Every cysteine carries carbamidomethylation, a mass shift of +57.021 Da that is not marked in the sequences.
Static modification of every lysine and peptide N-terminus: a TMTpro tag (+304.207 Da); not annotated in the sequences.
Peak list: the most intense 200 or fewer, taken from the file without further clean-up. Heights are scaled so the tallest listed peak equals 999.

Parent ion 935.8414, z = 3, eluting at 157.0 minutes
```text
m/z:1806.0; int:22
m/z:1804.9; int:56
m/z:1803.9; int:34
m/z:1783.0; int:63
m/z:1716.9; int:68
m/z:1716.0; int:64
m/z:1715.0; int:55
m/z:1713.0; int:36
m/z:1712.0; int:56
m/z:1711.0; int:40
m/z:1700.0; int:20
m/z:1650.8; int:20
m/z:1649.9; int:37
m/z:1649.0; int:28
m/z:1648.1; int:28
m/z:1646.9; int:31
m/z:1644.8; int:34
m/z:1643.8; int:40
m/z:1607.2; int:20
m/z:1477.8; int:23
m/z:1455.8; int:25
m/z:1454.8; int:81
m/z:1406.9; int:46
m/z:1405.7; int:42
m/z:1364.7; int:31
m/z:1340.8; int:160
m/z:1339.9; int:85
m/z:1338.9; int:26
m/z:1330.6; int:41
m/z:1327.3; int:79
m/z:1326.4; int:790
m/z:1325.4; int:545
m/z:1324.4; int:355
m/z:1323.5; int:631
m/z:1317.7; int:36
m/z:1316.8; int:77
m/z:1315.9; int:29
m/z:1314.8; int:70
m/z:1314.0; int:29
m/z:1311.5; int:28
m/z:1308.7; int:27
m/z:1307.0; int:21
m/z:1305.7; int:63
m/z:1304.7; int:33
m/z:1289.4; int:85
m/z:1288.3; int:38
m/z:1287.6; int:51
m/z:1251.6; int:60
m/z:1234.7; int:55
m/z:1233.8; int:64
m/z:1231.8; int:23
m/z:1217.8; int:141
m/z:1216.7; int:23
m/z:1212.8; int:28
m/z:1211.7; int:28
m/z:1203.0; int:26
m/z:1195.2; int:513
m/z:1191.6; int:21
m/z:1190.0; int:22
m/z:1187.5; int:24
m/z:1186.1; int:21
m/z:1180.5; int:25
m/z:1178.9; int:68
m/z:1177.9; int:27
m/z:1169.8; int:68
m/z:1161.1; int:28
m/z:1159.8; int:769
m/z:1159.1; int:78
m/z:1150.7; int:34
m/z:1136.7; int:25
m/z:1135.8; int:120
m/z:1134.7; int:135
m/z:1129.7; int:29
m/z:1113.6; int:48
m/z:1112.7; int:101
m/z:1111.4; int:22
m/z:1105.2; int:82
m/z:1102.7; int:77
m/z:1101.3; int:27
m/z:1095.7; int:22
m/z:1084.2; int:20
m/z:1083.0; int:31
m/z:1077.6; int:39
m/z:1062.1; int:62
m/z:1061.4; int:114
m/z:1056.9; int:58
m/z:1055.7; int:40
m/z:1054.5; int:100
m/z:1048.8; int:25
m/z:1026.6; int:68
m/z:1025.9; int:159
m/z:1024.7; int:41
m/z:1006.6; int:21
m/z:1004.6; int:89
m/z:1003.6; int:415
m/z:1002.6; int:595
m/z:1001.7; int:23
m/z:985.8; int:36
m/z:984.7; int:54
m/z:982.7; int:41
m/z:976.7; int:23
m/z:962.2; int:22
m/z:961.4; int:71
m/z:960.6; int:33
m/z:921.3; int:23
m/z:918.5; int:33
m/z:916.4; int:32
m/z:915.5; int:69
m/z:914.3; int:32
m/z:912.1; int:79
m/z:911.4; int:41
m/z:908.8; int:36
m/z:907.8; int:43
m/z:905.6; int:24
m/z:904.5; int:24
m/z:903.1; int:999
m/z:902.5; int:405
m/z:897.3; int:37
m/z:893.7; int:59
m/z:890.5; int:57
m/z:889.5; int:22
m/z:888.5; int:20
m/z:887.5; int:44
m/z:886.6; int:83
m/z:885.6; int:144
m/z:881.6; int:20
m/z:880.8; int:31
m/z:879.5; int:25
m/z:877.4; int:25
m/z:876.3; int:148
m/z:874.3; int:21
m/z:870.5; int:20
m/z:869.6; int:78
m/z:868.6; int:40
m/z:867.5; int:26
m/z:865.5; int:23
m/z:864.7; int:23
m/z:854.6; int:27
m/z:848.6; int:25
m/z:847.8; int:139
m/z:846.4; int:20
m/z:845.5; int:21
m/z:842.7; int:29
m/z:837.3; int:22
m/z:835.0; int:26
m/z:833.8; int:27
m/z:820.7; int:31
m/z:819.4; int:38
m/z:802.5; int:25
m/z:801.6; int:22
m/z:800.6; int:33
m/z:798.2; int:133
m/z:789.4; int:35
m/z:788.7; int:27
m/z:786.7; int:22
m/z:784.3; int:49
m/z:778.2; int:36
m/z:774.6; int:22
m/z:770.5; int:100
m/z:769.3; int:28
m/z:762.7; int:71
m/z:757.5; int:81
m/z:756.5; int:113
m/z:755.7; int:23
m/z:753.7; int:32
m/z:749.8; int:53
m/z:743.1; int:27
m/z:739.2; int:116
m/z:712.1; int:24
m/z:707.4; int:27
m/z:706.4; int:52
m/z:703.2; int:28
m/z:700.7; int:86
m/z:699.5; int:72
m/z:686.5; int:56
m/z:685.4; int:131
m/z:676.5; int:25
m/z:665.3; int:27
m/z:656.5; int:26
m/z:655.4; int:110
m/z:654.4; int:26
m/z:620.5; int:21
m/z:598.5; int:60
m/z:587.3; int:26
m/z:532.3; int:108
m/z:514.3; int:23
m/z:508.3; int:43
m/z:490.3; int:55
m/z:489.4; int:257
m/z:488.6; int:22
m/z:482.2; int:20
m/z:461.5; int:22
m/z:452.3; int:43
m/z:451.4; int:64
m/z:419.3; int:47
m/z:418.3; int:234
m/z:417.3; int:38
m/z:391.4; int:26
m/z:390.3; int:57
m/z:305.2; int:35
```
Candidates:
* LAPITSDPTEATAVGAVEASFK, carrying a sodium ion in place of a proton (+21.982 Da) at an undetermined site	strong
Protein match: Pyruvate kinase PKM (PKM, P14618)
Position in protein: 401-422
Taxon: Homo sapiens
Neutral mass: 2804.502 Da
Peak labels: y1 at 451.4; y2 at 598.5; y3 at 685.4; y4 at 756.5; y5 at 885.6; y8 at 1112.7; y9 at 1211.7; y12 at 1454.8; y15(2+) at 902.5; y18(2+) at 1054.5; b1 at 418.3; b2 at 489.4; b4 at 699.5; b5 at 800.6; b7 at 1002.6; b13(2+) at 798.2; b14(2+) at 847.8; b15(2+) at 876.3; b18(2+) at 1025.9; b19(2+) at 1061.4; a1 at 390.3; b1 13C at 419.3; b2 13C at 490.3; y3 13C at 686.5; b5 13C at 801.6; y5 13C at 886.6; y8 13C at 1113.6; y12 13C at 1455.8

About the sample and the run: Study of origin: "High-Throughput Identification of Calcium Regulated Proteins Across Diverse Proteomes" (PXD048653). The sample is from Homo sapiens. Sample details: strain: HEK293T; material: cell lysate, soluble fraction after heating; treatment: thermal gradient 42-62 °C (PISA); fraction: 3. The peptides result from digestion with trypsin. Acquisition details: instrument Orbitrap Eclipse, fragmentation CID. MS2 resolution: low (0.5 m/z tolerance).